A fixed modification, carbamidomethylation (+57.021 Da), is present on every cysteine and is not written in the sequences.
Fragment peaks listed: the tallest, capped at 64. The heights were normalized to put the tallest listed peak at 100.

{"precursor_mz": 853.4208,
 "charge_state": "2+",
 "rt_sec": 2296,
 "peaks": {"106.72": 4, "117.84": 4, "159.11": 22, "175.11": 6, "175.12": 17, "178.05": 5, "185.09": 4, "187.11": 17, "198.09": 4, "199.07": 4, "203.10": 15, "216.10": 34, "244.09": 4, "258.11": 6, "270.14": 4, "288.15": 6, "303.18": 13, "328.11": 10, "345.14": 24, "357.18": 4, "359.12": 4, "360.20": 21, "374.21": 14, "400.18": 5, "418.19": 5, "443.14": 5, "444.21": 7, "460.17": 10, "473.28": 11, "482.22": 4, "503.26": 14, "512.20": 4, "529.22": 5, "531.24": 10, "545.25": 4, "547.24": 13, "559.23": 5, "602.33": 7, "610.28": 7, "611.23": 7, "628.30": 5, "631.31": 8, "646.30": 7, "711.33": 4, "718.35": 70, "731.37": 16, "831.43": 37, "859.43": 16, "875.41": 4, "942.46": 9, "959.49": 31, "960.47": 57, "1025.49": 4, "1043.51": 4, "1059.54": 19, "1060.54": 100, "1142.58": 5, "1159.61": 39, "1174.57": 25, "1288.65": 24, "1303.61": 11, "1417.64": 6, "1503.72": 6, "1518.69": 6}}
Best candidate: TTSQEVTQISQEAQR - confident, 99%
PTMs: none | Elemental formula: C68H116N22O29 | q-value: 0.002 | Specificity: one end was not made by the enzyme
Fragment matches:
| m/z | ion |
|---|---|
| 175.11 | a(2) |
| 175.12 | y(1) |
| 185.09 | b(2)-H2O |
| 198.09 | internal SQ-H2O |
| 203.10 | b(2) |
| 216.10 | internal SQ |
| 258.11 | internal QE |
| 303.18 | y(2) |
| 345.14 | internal SQE |
| 357.18 | internal QEV |
| 374.21 | y(3) |
| 400.18 | b(4)-H2O |
| 418.19 | b(4) |
| 444.21 | internal SQEV |
| 503.26 | y(4) |
| 529.22 | b(5)-H2O |
| 547.24 | b(5) |
| 628.30 | b(6)-H2O |
| 631.31 | y(5) |
| 646.30 | b(6) |
| 718.35 | y(6) |
| 831.43 | y(7) |
| 875.41 | b(8) |
| 942.46 | y(8)-NH3 |
| 959.49 | y(8) |
| 1043.51 | y(9)-NH3 |
| 1060.54 | y(9) |
| 1142.58 | y(10)-NH3 |
| 1159.61 | y(10) |
| 1288.65 | y(11) |
| 1503.72 | y(13) |

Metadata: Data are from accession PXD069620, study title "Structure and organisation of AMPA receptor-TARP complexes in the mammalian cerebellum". Origin (species): Sus scrofa domesticus. Native AMPA receptor complexes were purified from pig cerebellar synaptosomes with a GluA4-selective nanobody and analysed by label-free semi-quantitative proteomics to define core subunit and auxiliary subunit (TARP) composition. Triplicate purifications compared digitonin solubilisation, solubilisation with LMNG, and digitonin solubilisation after immunodepletion of GluA2. Conditions of this sample: material: cerebellar synaptosome AMPA receptor complexes; treatment: GluA4 nanobody (Nb74) pull-down. Peptides were produced with trypsin as the protease. Spectra from Q Exactive Plus, fragmentation method HCD.